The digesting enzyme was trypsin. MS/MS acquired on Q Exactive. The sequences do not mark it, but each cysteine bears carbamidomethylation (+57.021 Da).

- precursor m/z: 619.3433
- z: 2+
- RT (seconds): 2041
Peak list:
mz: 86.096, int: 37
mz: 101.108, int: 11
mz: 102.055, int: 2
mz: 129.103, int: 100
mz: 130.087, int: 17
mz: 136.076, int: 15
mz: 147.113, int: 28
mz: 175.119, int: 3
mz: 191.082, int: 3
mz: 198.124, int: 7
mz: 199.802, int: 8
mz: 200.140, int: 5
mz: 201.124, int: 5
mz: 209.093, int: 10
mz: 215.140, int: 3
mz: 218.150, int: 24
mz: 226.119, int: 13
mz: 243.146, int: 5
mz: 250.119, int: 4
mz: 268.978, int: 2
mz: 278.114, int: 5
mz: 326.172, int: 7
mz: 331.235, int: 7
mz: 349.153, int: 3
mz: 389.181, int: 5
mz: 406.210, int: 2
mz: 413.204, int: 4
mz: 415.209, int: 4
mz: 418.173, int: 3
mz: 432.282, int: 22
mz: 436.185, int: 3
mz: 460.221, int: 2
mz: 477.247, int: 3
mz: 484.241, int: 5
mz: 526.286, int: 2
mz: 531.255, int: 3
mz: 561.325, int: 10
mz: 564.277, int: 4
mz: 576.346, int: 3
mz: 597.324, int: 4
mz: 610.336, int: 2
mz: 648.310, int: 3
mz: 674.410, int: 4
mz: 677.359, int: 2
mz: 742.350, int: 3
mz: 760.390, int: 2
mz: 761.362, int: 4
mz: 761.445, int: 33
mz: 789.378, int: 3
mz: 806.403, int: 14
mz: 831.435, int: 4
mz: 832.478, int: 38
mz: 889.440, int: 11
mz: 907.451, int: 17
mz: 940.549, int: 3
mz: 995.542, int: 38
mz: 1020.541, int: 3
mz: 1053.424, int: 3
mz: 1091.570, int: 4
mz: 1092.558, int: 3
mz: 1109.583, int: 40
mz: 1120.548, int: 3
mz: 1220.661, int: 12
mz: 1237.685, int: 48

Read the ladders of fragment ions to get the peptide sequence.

Precursor (2+) at m/z 619.3433: neutral mass 1236.672 Da.

y series, read from the C-terminus, starting from water plus a proton (19.018):
y1 147.113: +128.095 = K
y2 218.150: +71.037 = A
y3 331.235: +113.085 = L/I
y4 432.282: +101.047 = T
y5 561.325: +129.043 = E
y6 674.410: +113.085 = L/I
y7 761.445: +87.035 = S
y8 832.478: +71.033 = A
y9 995.542: +163.064 = Y
y10 1109.583: +114.041 = N
From: last y ion; to: whole peptide (MH+); difference: 128.10 = K

The b ions, taken from the N-terminus, build up from a proton (1.007):
b2 243.146: +242.139 = a gap, perhaps E + L/I, or K + N
b3 406.210: +163.064 = Y
b4 477.247: +71.037 = A
b5 564.277: +87.030 = S
b6 677.359: +113.082 = L/I
b7 806.403: +129.044 = E
b8 907.451: +101.048 = T
b9 1020.541: +113.090 = L/I
b10 1091.570: +71.029 = A
Step from the last b ion to MH+ less water: 128.10 = K

The spectrum is assigned to KNYASLETLAK, calculated mass 1236.671 Da. Telling L from I takes more than these masses.

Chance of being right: 99%
Fragment annotation:
86.096 immonium L/I
101.108 a1
102.055 immonium E
129.103 y1-H2O
130.087 y1-NH3
136.076 immonium Y
147.113 y1
200.140 y2-H2O
201.124 y2-NH3
215.140 int TL
218.150 y2
226.119 b2-NH3
243.146 b2
250.119 int NY-CO
278.114 int NY
331.235 y3
349.153 int NYA
389.181 b3-NH3
406.210 b3
432.282 y4
436.185 int NYAS
460.221 b4-NH3
477.247 b4
561.325 y5
564.277 b5
610.336 precursor-H2O++
674.410 y6
677.359 b6
761.445 y7
789.378 b7-NH3
806.403 b7
832.478 y8
889.440 b8-H2O
907.451 b8
995.542 y9
1020.541 b9
1091.570 b10
1092.558 y10-NH3
1109.583 y10
1237.685 precursor